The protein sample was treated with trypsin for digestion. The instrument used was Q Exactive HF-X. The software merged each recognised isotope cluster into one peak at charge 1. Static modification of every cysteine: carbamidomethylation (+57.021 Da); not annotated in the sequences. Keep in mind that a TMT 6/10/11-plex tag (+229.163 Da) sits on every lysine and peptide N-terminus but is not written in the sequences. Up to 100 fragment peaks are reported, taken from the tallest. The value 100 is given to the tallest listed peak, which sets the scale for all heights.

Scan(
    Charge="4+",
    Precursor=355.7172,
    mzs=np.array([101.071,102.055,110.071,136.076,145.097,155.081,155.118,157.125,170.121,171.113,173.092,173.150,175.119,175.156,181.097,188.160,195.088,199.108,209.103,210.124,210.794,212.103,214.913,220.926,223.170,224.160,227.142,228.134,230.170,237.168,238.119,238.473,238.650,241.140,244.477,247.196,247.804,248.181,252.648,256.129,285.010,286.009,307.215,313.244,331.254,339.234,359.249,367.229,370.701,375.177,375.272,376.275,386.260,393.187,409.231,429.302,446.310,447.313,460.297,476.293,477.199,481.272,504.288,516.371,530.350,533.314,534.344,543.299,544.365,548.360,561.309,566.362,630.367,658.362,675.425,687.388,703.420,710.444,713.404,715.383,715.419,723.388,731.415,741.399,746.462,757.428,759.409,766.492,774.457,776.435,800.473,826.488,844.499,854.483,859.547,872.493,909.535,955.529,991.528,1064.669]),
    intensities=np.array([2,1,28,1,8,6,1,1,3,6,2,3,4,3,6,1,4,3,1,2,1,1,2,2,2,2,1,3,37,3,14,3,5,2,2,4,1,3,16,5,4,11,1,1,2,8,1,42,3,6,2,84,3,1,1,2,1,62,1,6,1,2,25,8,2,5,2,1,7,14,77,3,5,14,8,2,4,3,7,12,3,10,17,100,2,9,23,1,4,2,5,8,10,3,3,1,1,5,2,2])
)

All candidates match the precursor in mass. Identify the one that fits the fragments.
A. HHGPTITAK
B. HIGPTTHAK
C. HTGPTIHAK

A, that is, HHGPTITAK. Matches (b and y ions) = 12 for A, 4 for B and 5 for C.

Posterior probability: 99%
Ion assignments: 110.07: imm(H) | 145.10: internal TA-CO | 155.08: internal GP | 171.11: internal PT-CO | 173.09: internal TA | 181.10: internal PT-H2O | 195.09: internal HG | 199.11: internal PT | 224.16: y2++ | 230.17: tag ion | 238.12: internal GPT-H2O | 252.65: b2++ | 256.13: internal GPT | 339.23: a1 | 359.25: y1-NH3 | 367.23: b1 | 376.28: y1 | 393.19: internal HGPT | 429.30: y2-H2O | 447.31: y2 | 476.29: a2 | 504.29: b2 | 530.35: y3-H2O | 533.31: a3 | 543.30: b3-H2O | 548.36: y3 | 561.31: b3 | 630.37: a4 | 658.36: b4 | 731.42: a5 | 741.40: b5-H2O | 759.41: b5 | 844.50: a6 | 854.48: b6-H2O | 859.55: y6 | 872.49: b6 | 955.53: b7-H2O